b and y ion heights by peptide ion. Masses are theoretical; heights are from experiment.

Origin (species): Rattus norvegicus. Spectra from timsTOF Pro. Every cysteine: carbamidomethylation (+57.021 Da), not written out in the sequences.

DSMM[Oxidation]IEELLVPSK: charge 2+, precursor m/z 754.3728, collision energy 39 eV
234.14 100 y2
331.20 60 y3
334.11 95 b3
430.27 58 y4
481.14 34 b4
543.35 22 y5
656.43 33 y6
723.27 7 b6
785.48 35 y7
852.31 41 b7
914.52 35 y8
965.40 46 b8
1078.48 31 b9
1174.64 18 y10
1177.55 37 b10

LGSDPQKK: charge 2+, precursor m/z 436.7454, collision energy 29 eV
275.21 54 y2
373.17 80 b4
500.32 100 y4
598.28 44 b6
615.35 44 y5
702.38 41 y6
759.40 70 y7

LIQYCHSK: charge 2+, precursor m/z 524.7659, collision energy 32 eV
227.18 7 b2
234.14 5 y2
355.23 5 b3
371.20 16 y3
518.30 4 b4
531.23 32 y4
678.33 4 b5
694.30 55 y5
822.36 100 y6
902.42 2 b7
935.44 20 y7